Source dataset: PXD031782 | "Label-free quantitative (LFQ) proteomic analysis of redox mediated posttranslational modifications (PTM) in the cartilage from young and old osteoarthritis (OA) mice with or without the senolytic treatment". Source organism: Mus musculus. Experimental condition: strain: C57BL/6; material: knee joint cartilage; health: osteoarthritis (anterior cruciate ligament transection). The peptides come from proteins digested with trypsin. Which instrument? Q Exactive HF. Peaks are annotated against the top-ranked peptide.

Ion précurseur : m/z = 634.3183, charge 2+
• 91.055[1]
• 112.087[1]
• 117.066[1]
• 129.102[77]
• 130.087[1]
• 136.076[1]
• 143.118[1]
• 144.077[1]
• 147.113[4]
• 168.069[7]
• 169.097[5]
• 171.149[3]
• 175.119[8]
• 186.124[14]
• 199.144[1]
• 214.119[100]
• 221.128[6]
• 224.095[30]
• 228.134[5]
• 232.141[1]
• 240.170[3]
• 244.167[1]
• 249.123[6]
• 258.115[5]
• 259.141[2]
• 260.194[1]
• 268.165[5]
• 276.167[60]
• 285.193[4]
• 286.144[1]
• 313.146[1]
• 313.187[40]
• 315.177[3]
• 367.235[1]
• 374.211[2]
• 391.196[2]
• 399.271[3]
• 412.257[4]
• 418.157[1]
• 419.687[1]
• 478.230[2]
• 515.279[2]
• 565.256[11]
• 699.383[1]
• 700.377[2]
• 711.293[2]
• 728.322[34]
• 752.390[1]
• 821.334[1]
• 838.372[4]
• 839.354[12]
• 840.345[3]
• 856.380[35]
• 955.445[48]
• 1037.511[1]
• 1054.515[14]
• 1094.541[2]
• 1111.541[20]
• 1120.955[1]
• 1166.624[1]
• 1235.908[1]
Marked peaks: 112.087 [R-NH3 immonium]; 129.102 [a(1)+]; 136.076 [Y immonium]; 171.149 [internal VV-CO]; 175.119 [y(1)+]; 186.124 [a(2)+]; 199.144 [internal VV]; 214.119 [b(2)+]; 228.134 [internal VQ]; 259.141 [y(2)-NH3+]; 276.167 [y(2)+]; 285.193 [a(3)+]; 313.187 [b(3)+]; 391.196 [y(3)+]; 412.257 [b(4)+]; 419.687 [y(7)-H2O++]; 478.230 [y(4)+]; 565.256 [y(5)+]; 711.293 [y(6)-NH3+]; 728.322 [y(6)+]; 838.372 [y(7)-H2O+]; 839.354 [y(7)-NH3+]; 856.380 [y(7)+]; 955.445 [y(8)+]; 1054.515 [y(9)+]; 1111.541 [y(10)+]
Best hit: (cam)-VGVVQYSSDTR 85%
Mods: carbamidomethylation on the N-terminus
Elemental formula: C53H86N16O20
Theoretical neutral mass: 1266.6204 Da
Mass error: +1.3 ppm
Share of listed intensity explained: 82%
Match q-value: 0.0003
From protein: Collagen alpha-1(XII) chain (Col12a1, Q60847)
Species: Mus musculus
Order not shown by the fragments: none